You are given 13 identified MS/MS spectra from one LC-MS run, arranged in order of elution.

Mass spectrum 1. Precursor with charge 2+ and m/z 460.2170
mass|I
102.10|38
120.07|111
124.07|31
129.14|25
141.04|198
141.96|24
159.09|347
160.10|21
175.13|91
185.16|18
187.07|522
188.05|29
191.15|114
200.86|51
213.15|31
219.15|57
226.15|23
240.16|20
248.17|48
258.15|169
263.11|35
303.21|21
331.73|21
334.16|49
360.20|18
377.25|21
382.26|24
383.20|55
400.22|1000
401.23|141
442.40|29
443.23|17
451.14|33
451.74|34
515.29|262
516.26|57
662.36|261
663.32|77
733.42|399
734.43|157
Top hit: GEAFDPQR
Match probability: 99%
Organism: Ruminiclostridium cellulolyticum; Residues the ladder does not order: G1-E2
Peak identities:
ion	m/z
y3	400.22
b2	187.07
y6	733.42
a2	159.09
y4	515.29
y5	662.36
b3	258.15
y6 13C	734.43
y3 13C	401.23
imm. F	120.07
y1	175.13
y5 13C	663.32
y4 13C	516.26
y3-NH3	383.20
y3-H2O	382.26
a4	377.25
y5++	331.73
y2	303.21
b3-H2O	240.16

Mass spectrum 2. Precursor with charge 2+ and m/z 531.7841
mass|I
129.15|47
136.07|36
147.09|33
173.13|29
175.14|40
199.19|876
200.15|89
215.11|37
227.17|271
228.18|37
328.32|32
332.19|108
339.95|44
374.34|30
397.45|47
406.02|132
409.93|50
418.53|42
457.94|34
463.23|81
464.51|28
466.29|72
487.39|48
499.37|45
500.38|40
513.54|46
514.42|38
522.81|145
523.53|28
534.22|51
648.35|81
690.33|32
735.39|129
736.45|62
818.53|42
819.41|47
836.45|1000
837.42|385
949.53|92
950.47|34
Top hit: IITSNAMNAK
Match probability: 99%
Organism: Ruminiclostridium cellulolyticum; Residues the ladder does not order: N8-A9
Peak identities:
ion	m/z
y8	836.45
a2	199.19
y8 13C	837.42
b2	227.17
precursor-H2O++	522.81
y7	735.39
y3	332.19
y9	949.53
y6	648.35
y4	463.23
y7 13C	736.45
y5	534.22
y8-NH3	819.41
y1-H2O	129.15
y8-H2O	818.53
y9 13C	950.47
y1	147.09
b3	328.32

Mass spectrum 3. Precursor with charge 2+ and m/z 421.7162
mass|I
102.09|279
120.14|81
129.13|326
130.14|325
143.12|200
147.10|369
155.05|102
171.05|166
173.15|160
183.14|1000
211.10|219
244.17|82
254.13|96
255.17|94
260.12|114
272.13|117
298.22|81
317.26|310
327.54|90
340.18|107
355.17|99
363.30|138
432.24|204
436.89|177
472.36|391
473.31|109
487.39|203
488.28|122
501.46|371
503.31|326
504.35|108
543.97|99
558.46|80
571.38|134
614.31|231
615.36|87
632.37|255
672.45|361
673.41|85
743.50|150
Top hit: [Gln->pyro-Glu]-QVEADGLK
Match probability: 99%
Organism: Ruminiclostridium cellulolyticum; Residues the ladder does not order: Q1-V2
Peak identities:
ion	m/z
a2	183.14
y1	147.10
y1-H2O	129.13
y5	503.31
y3	317.26
y6	632.37
y6-H2O	614.31
b2	211.10
y4	432.24
y2	260.12
y5 13C	504.35
b3	340.18
y6-H2O 13C	615.36

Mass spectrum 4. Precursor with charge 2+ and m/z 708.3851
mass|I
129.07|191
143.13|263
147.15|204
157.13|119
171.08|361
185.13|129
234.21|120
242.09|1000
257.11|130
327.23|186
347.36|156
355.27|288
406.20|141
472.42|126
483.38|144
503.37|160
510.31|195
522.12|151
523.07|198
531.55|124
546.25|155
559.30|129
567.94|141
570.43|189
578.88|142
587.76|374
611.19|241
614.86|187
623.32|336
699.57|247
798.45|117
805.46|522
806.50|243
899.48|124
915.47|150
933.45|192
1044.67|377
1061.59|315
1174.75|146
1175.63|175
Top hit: GLALQQGHTYTVK
Match probability: 99%
Organism: Ruminiclostridium cellulolyticum; Residues the ladder does not order: G1-L2, G7-T9, T11-V12
Peak identities:
ion	m/z
b3	242.09
y7	805.46
y10++	587.76
b2	171.08
y11++	623.32
y9	1061.59
b4	355.27
a2	143.13
precursor-H2O++	699.57
y7 13C	806.50
y1	147.15
y4	510.31
y8	933.45
y1-H2O	129.07
a4	327.23
y3	347.36
y8-H2O	915.47
y10	1174.75
b5	483.38
y10-H2O++	578.88
y9++	531.55

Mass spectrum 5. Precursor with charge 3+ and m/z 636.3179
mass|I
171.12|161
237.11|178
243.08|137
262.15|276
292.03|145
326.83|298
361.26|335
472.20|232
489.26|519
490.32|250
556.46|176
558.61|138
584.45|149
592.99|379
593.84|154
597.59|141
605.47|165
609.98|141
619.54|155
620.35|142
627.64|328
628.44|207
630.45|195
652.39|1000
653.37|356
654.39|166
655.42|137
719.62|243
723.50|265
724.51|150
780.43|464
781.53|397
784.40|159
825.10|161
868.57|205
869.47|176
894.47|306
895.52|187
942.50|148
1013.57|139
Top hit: LGFTHVEGTANGAYQVSR
Match probability: 99%
Organism: Ruminiclostridium cellulolyticum; Residues the ladder does not order: L1-G2, F3-H5, V6-E7, G8-T9, S17-R18
Peak identities:
ion	m/z
y5	652.39
y4	489.26
y7	780.43
b12++	592.99
y5 13C	653.37
y3	361.26
y8	894.47
y5++	326.83
y2	262.15
y6	723.50
b9++ or y4-NH3	472.20
precursor-H2O+++	630.45
y8 13C	895.52
b5	556.46
b2	171.12
b7	784.40
b13-H2O++	619.54
y6 13C	724.51
b9	942.50
b10	1013.57

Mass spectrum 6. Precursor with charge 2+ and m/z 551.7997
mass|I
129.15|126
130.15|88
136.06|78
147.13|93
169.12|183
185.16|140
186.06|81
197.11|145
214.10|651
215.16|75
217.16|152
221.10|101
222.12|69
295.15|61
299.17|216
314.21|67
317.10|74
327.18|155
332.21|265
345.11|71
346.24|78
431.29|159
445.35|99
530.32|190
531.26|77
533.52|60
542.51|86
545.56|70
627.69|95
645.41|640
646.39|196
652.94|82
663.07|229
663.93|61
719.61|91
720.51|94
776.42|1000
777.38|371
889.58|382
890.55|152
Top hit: GGVIMDVVNAK
Match probability: 99%
Organism: Ruminiclostridium cellulolyticum; Residues the ladder does not order: G1-V3, N9-A10
Peak identities:
ion	m/z
y7	776.42
b3	214.10
y6	645.41
y8	889.58
y7 13C	777.38
y3	332.21
a4	299.17
y6 13C	646.39
y5	530.32
y4	431.29
b4	327.18
y8 13C	890.55
b3-NH3	197.11
y1-H2O	129.15
y8++	445.35
y1	147.13
y5 13C	531.26

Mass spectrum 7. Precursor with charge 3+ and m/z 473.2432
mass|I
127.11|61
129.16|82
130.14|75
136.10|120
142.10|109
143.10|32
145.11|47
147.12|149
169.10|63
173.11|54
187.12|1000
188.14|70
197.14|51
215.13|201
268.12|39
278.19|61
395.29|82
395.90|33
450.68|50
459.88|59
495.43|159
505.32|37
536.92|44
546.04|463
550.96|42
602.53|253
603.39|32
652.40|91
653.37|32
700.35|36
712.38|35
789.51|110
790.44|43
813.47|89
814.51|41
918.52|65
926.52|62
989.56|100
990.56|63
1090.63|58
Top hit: DVITAEHFNLMK
Match probability: 99%
Organism: Ruminiclostridium cellulolyticum; Residues the ladder does not order: D1-V2, N9-L10
Peak identities:
ion	m/z
a2	187.12
y9++	546.04
y10++	602.53
b2	215.13
y8++	495.43
y1	147.12
y6	789.51
y8	989.56
y5	652.40
y1-H2O	129.16
y6++	395.29
y7	918.52
y8 13C	990.56
y2	278.19
y7++	459.88
y9	1090.63
b2-H2O	197.14
y9-H2O++	536.92
y6 13C	790.44
y4	505.32
y5 13C	653.37

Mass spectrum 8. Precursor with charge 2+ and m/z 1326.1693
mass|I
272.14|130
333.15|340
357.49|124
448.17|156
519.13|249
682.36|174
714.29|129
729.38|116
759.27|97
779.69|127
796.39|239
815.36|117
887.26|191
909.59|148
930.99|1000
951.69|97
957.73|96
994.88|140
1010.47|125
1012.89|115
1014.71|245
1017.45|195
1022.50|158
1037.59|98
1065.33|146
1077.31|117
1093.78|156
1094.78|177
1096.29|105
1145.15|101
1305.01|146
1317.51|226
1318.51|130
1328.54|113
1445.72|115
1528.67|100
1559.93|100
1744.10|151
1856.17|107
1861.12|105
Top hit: VATIEYDPNRTANIALLNYADGEK
Match probability: 90%
Organism: Ruminiclostridium cellulolyticum; Residues the ladder does not order: V1-T3, I4-N13, I14-A15, G22-K24
Peak identities:
ion	m/z
y3	333.15
y5	519.13
y7	796.39
y6	682.36
y9	1022.50
y4	448.17
y8	909.59
b3	272.14
b15++	815.36
b13	1445.72

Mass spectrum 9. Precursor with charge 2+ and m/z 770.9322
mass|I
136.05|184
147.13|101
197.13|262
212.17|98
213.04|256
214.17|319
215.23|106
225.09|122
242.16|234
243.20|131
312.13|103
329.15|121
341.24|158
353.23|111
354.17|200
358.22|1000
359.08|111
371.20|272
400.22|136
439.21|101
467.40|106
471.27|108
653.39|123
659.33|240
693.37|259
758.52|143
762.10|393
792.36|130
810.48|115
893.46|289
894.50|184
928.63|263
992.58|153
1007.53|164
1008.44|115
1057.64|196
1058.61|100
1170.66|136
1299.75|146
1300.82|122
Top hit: QLELEGLVTSIPNK
Match probability: 99%
Organism: Ruminiclostridium cellulolyticum; Residues the ladder does not order: Q1-L2, G6-L7, T9-S10, P12-N13
Peak identities:
ion	m/z
y3	358.22
precursor-H2O++	762.10
a2	214.17
b3	371.20
y9	928.63
y6	659.33
b2	242.16
b3-NH3	354.17
y10	1057.64
y3-NH3	341.24
y12	1299.75
y7	758.52
y11	1170.66
b6-NH3	653.39
b2-NH3	225.09
y12 13C	1300.82
b3-H2O	353.23
y3 13C	359.08
y4	471.27
b4-NH3	467.40
y1	147.13
y10 13C	1058.61

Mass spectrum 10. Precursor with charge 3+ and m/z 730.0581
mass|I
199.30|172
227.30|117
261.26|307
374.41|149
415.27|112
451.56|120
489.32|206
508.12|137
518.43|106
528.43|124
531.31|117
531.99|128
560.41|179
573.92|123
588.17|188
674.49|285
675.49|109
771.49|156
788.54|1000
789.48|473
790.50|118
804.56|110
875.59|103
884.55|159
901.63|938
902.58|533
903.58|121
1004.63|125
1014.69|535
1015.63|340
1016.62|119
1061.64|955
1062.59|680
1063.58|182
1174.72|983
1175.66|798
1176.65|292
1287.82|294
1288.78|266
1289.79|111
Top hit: KYLLNGDAEGIILNNADINK
Match probability: 99%
Organism: Ruminiclostridium cellulolyticum; Residues the ladder does not order: K1-L4, N5-D7, N19-K20
Peak identities:
ion	m/z
y7	788.54
b11	1174.72
b10	1061.64
y8	901.63
b11 13C	1175.66
b10 13C	1062.59
y9	1014.69
y8 13C	902.58
y7 13C	789.48
y9 13C	1015.63
y2	261.26
b12	1287.82
y6	674.49
b12 13C	1288.78
y4	489.32
b11++	588.17
y5	560.41
y8-NH3	884.55
y7-NH3	771.49
y3	374.41
y9++	508.12
b9	1004.63
y8++	451.56
b10++	531.31
b7	804.56
y6 13C	675.49
b4	518.43
b8	875.59

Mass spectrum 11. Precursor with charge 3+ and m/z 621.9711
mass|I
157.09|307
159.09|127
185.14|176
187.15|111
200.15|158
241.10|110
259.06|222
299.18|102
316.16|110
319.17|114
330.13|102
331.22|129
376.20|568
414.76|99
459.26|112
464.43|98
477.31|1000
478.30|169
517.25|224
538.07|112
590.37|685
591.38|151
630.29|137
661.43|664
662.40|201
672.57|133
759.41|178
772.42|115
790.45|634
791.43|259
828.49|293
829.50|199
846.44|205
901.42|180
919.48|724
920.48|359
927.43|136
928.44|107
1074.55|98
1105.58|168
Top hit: ALNAM[Oxidation]LESVEEALTGGDK
Match probability: 99%
Organism: Ruminiclostridium cellulolyticum; Residues the ladder does not order: A1-L2, A4-M5, G16-K18
Peak identities:
ion	m/z
y5	477.31
y9	919.48
y6	590.37
y7	661.43
y8	790.45
y4	376.20
y9 13C	920.48
a2	157.09
b8-H2O	828.49
y8 13C	791.43
b5	517.25
b8	846.44
y7 13C	662.40
b8-H2O 13C	829.50
y9-H2O	901.42
b7	759.41
b2	185.14
y5 13C	478.30
y11	1105.58
y6 13C	591.38
b6	630.29
y7++	331.22
y8-H2O	772.42
y3	319.17
y5-H2O	459.26
b10++	538.07
b3	299.18
b10	1074.55
b9-H2O++	464.43

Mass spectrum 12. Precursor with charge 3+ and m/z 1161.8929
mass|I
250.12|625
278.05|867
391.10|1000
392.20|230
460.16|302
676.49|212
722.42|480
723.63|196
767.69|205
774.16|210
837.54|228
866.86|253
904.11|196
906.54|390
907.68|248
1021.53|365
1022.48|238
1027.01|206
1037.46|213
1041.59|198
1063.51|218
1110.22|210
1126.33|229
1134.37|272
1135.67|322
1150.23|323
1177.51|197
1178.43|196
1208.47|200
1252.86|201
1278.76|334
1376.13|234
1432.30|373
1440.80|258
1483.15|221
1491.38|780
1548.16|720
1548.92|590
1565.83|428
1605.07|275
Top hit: NYILTQNGNIDKNNADMNGDGSIDAIDFSLLK
Match probability: 90%
Organism: Ruminiclostridium cellulolyticum; Residues the ladder does not order: N1-Y2, L4-Q6, N7-I10, D11-A15, D16-D20, G21-S22, A25-I26, D27-F28, S29-K32
Peak identities:
ion	m/z
b3	391.10
b2	278.05
a2	250.12
y6	722.42
y8	906.54
y9	1021.53
y12	1278.76
y4	460.16
y10	1134.37
y8 13C	907.68
y9 13C	1022.48
y26++	1376.13
b3 13C	392.20
b15++	837.54
b19-NH3++ or b19-H2O++	1037.46
y22++	1177.51

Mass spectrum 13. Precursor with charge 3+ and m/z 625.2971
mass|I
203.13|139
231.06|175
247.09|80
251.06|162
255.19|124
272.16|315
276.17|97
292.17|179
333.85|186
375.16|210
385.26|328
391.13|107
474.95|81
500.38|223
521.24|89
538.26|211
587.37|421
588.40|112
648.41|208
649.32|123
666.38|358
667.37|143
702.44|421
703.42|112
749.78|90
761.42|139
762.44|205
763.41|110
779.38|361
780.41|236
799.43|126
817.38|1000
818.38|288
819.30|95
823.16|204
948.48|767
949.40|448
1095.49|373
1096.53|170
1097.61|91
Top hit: QFVYQIFMDDSDLPR
Match probability: 99%
Organism: Ruminiclostridium cellulolyticum; Residues the ladder does not order: Q1-F2, P14-R15
Peak identities:
ion	m/z
y7	817.38
y8	948.48
y8 13C	949.40
y5	587.37
y6	702.44
y9	1095.49
b6	779.38
b5	666.38
y3	385.26
y2	272.16
y7 13C	818.38
b6 13C	780.41
y4	500.38
b4	538.26
b3	375.16
b5-H2O	648.41
b6-NH3	762.44
b5++	333.85
y9 13C	1096.53
b5 13C	667.37
b6-H2O	761.42
y2-NH3	255.19
y5 13C	588.40
y6 13C	703.42
b6-NH3 13C	763.41
b2	276.17
b4-NH3	521.24
y8++	474.95

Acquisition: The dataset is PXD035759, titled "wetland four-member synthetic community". Cell pellets lysed in SDS/DTT buffer at 60 °C, TCA/acetone precipitation, filter-aided sample preparation with Trypsin/LysC digestion; 2D-LC-MS/MS, label-free, on an Orbitrap instrument. Conditions of this sample: organism: Ruminiclostridium cellulolyticum + Desulfovibrio vulgaris + Methanospirillum hungatei + Methanosaeta concilii; strain: H10 + Hildenborough + JF-1 + GP6; material: cells (quad-culture cell pellet); medium: modified VM medium with 10 g/L cellulose. enzyme=trypsin. Which instrument and fragmentation? LTQ Orbitrap Elite and HCD. MS2 resolution: low (0.5 m/z tolerance).